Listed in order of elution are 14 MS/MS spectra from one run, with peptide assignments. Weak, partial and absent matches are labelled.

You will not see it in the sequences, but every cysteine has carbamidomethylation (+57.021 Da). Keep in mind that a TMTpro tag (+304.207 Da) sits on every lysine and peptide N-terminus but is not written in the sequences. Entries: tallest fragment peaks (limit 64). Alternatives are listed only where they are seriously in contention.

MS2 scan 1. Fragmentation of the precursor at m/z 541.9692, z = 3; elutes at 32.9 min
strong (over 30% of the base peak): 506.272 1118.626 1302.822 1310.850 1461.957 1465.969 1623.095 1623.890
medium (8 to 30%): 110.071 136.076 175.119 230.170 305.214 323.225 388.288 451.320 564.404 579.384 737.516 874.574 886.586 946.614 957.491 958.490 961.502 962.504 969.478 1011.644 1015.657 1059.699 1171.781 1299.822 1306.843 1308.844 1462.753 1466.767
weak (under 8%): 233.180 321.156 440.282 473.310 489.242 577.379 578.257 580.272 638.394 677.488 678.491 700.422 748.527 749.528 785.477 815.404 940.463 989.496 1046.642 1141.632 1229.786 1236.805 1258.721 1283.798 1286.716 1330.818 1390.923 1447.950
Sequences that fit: {"PPRPGPPDPAYR": "leaning"}
Explained peaks:
y4	506.272
b8	1118.626
precursor	1623.890
cleaved tag	305.214
y1	175.119
y9	969.478
imm(Y)	136.076
b10	1286.716
b3-NH3	638.394
y7	815.404
a10	1258.721
y4-NH3	489.242
y2-NH3	321.156

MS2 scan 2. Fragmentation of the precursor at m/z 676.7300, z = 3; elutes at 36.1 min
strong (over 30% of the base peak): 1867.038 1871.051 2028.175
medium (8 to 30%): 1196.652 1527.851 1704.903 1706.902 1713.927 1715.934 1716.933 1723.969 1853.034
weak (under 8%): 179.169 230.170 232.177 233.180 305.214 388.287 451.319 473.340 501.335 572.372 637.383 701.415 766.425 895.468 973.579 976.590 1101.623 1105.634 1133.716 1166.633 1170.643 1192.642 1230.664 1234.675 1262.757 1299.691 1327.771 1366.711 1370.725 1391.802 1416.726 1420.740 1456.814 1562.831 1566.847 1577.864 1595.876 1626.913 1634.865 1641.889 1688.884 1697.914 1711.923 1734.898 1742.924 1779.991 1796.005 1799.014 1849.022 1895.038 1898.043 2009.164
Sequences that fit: {"PVAEKEEGEK": "fairly confident"}
Molecular formula: C71[13C]21H153N15[15N]6O28 | Precursor error: -1.9 ppm | Share of listed intensity explained: 30%
Explained peaks:
precursor	2028.175
y8	1527.851
cleaved tag	305.214
y3	637.383
y1	451.319
b2	501.335
y4	766.425
b9	1577.864
b7	1391.802
b4	701.415
y6	1327.771
y5	895.468
b3	572.372
y7	1456.814
b6	1262.757
a2	473.340
b5	1133.716
y9	1626.913

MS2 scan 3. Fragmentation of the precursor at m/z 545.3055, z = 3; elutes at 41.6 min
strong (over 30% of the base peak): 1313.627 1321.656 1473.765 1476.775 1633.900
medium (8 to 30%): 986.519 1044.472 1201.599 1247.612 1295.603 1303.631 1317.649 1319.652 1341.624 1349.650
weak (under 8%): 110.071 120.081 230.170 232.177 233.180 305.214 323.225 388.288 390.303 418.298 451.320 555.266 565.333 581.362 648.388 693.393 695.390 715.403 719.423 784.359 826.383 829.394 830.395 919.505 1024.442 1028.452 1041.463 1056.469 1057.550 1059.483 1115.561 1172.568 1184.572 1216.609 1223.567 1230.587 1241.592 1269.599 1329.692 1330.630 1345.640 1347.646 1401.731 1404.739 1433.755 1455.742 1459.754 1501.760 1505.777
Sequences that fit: not identified

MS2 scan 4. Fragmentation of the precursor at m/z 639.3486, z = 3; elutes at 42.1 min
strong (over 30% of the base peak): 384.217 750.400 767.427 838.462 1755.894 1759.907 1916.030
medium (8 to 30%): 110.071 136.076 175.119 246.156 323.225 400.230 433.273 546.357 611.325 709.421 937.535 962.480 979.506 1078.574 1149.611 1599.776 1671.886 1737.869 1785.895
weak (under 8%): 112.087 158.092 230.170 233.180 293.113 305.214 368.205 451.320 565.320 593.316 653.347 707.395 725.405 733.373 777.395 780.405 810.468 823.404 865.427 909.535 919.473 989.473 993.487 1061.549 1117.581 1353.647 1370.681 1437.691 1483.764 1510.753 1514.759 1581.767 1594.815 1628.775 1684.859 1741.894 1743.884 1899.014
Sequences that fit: {"QLYEVPDPNRPQR": "confident"}
Molecular formula: C78[13C]7H135N23[15N]2O25 | Precursor error: +0.2 ppm | Share of listed intensity explained: 62%
Explained peaks:
y6++	384.217
precursor	1916.030
y6	767.427
y6-NH3	750.400
b4	838.462
b2	546.357
y8-NH3	962.480
y9	1078.574
b7	1149.611
y1	175.119
b3	709.421
y8	979.506
b1	433.273
b5	937.535
imm(Y)	136.076
y3	400.230
y5-NH3	653.347
cleaved tag	305.214
a4	810.468
int. PNRPQ	593.316
y7-NH3	865.427
y11-NH3	1353.647
y12	1483.764
y12-H2O++	733.373
y11	1370.681
y9-NH3	1061.549
int. PNR	368.205
imm(R-NH3)	112.087
int. YE	293.113
a5	909.535
y1-NH3	158.092

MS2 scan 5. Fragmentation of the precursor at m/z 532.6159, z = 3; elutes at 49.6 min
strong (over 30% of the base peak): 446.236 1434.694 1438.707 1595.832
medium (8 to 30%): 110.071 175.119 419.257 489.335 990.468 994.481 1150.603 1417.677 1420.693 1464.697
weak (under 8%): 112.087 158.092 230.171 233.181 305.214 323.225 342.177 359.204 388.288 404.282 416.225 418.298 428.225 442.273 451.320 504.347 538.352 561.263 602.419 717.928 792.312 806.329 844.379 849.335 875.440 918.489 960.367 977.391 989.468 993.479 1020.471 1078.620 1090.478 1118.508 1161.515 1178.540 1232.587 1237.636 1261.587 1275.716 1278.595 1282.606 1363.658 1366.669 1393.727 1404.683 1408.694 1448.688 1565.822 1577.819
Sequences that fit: {"LAIQGPEDSPSR plus a sodium ion in place of a proton (+21.982 Da), site not determined": "fairly confident"}
Explained peaks:
precursor	1595.832
y4	446.236
y1	175.119
b8	1150.603
b2	489.335
cleaved tag	305.214
b1	418.298
y8-NH3	849.335
y11-NH3	1161.515
b3	602.419
y5	561.263
b11-NH3	1404.683
imm(R-NH3)	112.087
y3	359.204
b9	1237.636
y9-NH3	977.391
y11	1178.540
y1-NH3	158.092
y4-H2O	428.225
y3-NH3	342.177
y7-NH3	792.312
y10-NH3	1090.478

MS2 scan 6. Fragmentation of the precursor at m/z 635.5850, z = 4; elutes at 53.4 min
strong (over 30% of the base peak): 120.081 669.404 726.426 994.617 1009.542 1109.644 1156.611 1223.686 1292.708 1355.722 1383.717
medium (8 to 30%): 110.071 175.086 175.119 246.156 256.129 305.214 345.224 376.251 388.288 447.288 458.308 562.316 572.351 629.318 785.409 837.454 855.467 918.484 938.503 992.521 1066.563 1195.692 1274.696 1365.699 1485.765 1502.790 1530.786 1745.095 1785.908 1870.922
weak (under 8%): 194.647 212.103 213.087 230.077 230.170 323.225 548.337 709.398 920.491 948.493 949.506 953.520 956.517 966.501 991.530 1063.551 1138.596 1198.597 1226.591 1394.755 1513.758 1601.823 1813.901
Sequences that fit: {"AADKDNCFAT[-18.0106]EGPNLVAR": "fairly confident"}
Molecular formula: C97[13C]14H177N27[15N]4O34S | Precursor error: -1.5 ppm | Share of listed intensity explained: 82%
Explained peaks:
y10	1009.542
b5	1109.644
b6	1223.686
y7	726.426
imm(F)	120.081
b7	1383.717
b4	994.617
y6	669.404
a7	1355.722
y11	1156.611
b1	376.251
y8-H2O	837.454
y1	175.119
b3	562.316
b2	447.288
cleaved tag	305.214
b8	1530.786
y5	572.351
y3	345.224
a8	1502.790
y4	458.308
y2	246.156
y8	855.467
y9	938.503
a11	1785.908
a6	1195.692
y10-NH3	992.521
b12	1870.922
b7-H2O	1365.699
y10-H2O	991.530
int. DK	548.337
y7-NH3	709.398
y9-H2O	920.491
y11-H2O	1138.596
b11	1813.901
int. T[-18.0106]E	213.087
b8-NH3	1513.758
b9	1601.823
int. DN	230.077
int. PN	212.103

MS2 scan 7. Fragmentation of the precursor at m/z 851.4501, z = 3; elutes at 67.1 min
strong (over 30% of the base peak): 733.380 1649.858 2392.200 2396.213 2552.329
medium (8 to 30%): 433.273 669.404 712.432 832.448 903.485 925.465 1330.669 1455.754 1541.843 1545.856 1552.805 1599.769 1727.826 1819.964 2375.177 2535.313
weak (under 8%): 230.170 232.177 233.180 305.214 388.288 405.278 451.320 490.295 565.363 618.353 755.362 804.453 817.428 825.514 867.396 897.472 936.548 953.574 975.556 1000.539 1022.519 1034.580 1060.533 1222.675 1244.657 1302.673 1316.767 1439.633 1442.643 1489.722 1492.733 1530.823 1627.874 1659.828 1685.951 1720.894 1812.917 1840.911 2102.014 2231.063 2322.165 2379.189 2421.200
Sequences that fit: no confident match

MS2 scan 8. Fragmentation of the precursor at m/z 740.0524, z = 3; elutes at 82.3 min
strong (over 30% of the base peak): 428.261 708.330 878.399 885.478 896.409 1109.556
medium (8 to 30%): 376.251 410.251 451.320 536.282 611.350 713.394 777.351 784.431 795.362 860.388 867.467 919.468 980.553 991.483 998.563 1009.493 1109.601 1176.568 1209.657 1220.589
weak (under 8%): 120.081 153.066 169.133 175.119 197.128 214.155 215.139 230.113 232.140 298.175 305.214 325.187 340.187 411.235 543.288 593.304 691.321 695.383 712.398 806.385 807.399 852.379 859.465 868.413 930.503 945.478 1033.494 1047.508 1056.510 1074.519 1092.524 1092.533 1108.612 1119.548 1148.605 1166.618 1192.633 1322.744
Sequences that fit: unassigned

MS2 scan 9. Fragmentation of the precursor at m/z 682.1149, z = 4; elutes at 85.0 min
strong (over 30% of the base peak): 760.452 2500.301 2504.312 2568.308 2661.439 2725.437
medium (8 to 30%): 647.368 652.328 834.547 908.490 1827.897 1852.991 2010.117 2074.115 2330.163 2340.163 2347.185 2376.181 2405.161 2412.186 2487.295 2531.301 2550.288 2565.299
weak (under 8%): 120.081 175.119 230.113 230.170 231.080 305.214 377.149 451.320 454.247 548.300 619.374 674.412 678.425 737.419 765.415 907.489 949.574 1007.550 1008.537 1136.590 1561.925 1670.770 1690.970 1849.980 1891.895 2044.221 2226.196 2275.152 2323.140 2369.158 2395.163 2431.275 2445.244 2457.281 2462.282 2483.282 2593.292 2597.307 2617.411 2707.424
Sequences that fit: {"MTDIM[+15.9949]TEGITIVEDINKR, carrying a sodium ion in place of a proton (+21.982 Da) at an undetermined site": "tentative"}
Explained peaks:
precursor	2725.437
y4	834.547
y15-CH4SO	2010.117
b14-CH4SO	1827.897
b3	652.328
y15	2074.115
b14	1891.895
y1	175.119
y5	949.574
a4	737.419
y11	1561.925
y17-H2O++	1136.590
cleaved tag	305.214
b4	765.415
y17-CH4SO	2226.196

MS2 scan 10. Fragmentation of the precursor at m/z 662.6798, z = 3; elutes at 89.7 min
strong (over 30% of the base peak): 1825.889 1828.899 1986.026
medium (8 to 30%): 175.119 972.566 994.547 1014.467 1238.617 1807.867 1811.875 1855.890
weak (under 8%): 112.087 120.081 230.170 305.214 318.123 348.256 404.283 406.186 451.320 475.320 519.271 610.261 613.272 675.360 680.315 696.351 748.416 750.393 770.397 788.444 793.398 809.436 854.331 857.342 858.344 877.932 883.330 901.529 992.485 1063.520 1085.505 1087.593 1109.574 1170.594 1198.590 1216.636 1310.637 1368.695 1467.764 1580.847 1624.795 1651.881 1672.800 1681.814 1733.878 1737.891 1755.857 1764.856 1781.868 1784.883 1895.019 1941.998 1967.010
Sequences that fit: {"GLGTDEDAIIGVLACR with a sodium ion in place of a proton (+21.982 Da) (unlocalised)": "fairly confident"}
Explained peaks:
precursor	1986.026
y9	972.566
y11	1238.617
b7	1014.467
y1	175.119
b5	748.416
y6	675.360
y7	788.444
y10	1109.574
b8	1085.505
b9	1198.590
b11	1368.695
a9	1170.594
b12	1467.764
y8	901.529
y2-NH3	318.123
b13	1580.847
y3	406.186
y15	1624.795
y4	519.271
cleaved tag	305.214
b14	1651.881
b2	475.320
imm(R-NH3)	112.087

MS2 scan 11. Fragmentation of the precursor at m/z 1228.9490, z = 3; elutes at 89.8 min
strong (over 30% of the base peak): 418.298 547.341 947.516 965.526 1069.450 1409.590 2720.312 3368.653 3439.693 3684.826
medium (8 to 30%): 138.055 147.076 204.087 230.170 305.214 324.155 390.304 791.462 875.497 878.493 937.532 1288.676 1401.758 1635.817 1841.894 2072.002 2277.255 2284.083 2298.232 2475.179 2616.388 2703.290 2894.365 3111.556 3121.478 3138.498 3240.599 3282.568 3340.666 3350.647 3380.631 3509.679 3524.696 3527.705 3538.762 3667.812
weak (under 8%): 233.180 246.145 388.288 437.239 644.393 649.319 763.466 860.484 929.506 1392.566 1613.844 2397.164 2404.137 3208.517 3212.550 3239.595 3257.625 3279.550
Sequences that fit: {"IEPFSSPPELPDVMKPQDSGGSANEQAVQ + a sodium ion in place of a proton (+21.982 Da) (site open)": "fairly confident"}
Explained peaks:
precursor	3684.826
b2	547.341
y14	1409.590
b6	965.526
b26	3368.653
y11	1069.450
b27	3439.693
y23	2720.312
b1	418.298
b6-H2O	947.516
y19	2284.083
b28	3538.762
y17	2072.002
b4	791.462
b5	878.493
b25	3240.599
cleaved tag	305.214
b9	1288.676
a1	390.304
y27	3138.498
int. PPE	324.155
y1	147.076
b10	1401.758
a26	3340.666
b18	2616.388
y15	1841.894
int. PDVMK	875.497
b26-H2O	3350.647
y27-NH3	3121.478
y25	2894.365
a6	937.532
y23-NH3	2703.290
y20	2397.164
int. PPEL	437.239
b5-H2O	860.484
y14-NH3	1392.566
b3	644.393
int. PPELPD	649.319
b12	1613.844
a4	763.466
y2	246.145

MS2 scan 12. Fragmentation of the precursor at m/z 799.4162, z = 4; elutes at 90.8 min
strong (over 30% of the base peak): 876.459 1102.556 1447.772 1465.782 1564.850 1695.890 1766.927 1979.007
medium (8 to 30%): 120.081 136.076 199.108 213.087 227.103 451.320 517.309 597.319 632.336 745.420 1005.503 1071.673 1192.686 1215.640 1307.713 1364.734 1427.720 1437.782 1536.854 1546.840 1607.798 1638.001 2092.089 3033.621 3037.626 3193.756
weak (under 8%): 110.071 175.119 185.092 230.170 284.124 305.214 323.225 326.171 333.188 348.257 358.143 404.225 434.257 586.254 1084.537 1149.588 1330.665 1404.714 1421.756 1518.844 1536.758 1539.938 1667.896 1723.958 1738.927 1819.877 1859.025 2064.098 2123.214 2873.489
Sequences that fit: {"EYYKN[+0.9840]GTVMAPDLPEMLDLAGTR picked at isotope +1": "fairly confident"}
Molecular formula: C129[13C]14H227N29[15N]4O44S2 | Share of listed intensity explained: 82%
Explained peaks:
y10	1102.556
b8	1564.850
b10	1766.927
b9	1695.890
b7	1465.782
b12	1979.007
b7-H2O	1447.772
y8	876.459
b5	1307.713
int. PD	213.087
y9	1005.503
y5	517.309
y7	745.420
y13	1427.720
y6	632.336
a8	1536.854
int. PE	227.103
b4	1192.686
b8-H2O	1546.840
b6	1364.734
imm(Y)	136.076
y11	1215.640
int. PE-CO	199.108
b13	2092.089
a7	1437.782
b2	597.319
y1	175.119
y12	1330.665
int. PDL	326.171
a9	1667.896
y4	404.225
cleaved tag	305.214
int. PEM	358.143
a10	1738.927
y3	333.188
b1	434.257
int. APD	284.124
int. PD-CO	185.092
a13	2064.098
int. PEMLD	586.254
y10-H2O	1084.537

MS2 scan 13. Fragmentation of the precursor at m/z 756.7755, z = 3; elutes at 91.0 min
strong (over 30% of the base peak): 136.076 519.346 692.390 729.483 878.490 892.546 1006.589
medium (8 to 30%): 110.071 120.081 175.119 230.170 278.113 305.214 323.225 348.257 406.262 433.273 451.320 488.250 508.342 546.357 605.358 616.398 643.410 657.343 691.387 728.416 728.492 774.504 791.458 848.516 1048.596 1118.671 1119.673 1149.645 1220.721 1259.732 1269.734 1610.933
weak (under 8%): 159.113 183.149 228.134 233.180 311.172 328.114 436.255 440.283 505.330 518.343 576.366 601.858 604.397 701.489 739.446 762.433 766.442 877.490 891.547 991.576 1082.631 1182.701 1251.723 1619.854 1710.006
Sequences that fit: {"TIPLYNLTGLSVSN[-17.0265]GK": "leaning"}
Explained peaks:
b4	729.483
y4	692.390
b6	1006.589
imm(Y)	136.076
b2	519.346
b5	892.546
y6	878.490
y5	791.458
y1	451.320
y3	605.358
b7	1119.673
int. YN	278.113
b3	616.398
cleaved tag	305.214
y8	1048.596
int. PLYN	488.250
b1	406.262
y9	1149.645
b8	1220.721
y2	508.342
b9-H2O	1259.732
a4	701.489
y7	991.576
int. NL	228.134

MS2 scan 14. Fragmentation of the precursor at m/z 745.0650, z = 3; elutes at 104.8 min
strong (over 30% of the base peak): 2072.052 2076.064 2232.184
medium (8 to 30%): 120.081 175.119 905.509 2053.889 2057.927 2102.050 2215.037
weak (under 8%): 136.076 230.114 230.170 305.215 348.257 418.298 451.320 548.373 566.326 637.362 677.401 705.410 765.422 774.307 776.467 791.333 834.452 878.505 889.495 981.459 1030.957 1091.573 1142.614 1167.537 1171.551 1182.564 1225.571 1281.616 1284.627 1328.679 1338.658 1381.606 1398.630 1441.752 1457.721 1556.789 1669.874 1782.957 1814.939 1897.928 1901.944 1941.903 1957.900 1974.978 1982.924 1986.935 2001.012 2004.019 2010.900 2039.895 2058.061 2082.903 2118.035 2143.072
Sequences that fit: {"NFAQIIEADEVLLFER with a sodium ion in place of a proton (+21.982 Da); the site is not settled": "fairly confident"}
Explained peaks:
y1	175.119
y7	905.509
imm(F)	120.081
b12	1669.874
b9	1328.679
b11	1556.789
b4	765.422
b10	1457.721
y9	1091.573
y6	776.467
b13	1782.957
y10-NH3	1225.571
b7	1142.614
y11-NH3	1338.658
b3	637.362
b5	878.505
b2	566.326
cleaved tag	305.215
y15	1814.939
y5	677.401

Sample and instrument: Sample: Rattus norvegicus. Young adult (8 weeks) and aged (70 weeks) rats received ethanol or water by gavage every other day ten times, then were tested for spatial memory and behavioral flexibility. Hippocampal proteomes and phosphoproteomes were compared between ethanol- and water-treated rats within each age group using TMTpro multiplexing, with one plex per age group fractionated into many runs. Experimental condition: material: hippocampus; time: aged (70 weeks old at start); tmt mix: ethanol gavage and water gavage rats; fraction: 23. Digestion of the proteins employed trypsin. Data were collected on Q Exactive HF.